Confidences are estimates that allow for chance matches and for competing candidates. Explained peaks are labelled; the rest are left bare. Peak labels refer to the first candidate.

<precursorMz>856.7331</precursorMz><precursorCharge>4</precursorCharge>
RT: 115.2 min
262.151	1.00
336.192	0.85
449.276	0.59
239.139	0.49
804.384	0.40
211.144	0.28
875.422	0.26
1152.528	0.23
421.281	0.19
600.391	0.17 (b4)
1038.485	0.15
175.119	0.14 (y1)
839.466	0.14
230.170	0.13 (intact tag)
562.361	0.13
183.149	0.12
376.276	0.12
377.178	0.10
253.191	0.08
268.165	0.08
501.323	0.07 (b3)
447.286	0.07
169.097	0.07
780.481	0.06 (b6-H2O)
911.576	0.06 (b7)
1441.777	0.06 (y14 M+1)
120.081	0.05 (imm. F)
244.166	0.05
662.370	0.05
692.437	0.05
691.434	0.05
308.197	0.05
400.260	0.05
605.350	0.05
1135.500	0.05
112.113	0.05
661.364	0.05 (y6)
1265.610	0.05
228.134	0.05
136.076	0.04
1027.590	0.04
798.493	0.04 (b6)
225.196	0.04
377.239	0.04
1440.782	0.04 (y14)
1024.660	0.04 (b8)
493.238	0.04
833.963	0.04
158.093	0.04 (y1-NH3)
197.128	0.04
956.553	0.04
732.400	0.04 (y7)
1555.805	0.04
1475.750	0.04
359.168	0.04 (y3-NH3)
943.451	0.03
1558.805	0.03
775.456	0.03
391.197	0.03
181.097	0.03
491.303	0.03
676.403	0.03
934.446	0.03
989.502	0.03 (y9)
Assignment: [TMT6plex]-SIAVPTLLISGQFDQIAPVALAEQAATLSNR
Reliability: good
Lower-ranked matches: none
Modified residues: a TMT 6/10/11-plex tag on the N-terminus
Formula: C150[13C]4H256N39[15N]O47
Calculated mass: 3422.8976 Da
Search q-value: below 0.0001
From protein: Esterase-like (Synpcc7942_2527, Q31K62)
Neutral mass: 3422.903 Da

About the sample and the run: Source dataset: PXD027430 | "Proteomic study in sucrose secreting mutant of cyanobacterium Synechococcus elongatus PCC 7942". Species of origin: Synechococcus elongatus PCC 7942 = FACHB-805. Recorded for this sample: strain: PCC 7942. The protease here was trypsin. Analysis was carried out on Q Exactive HF.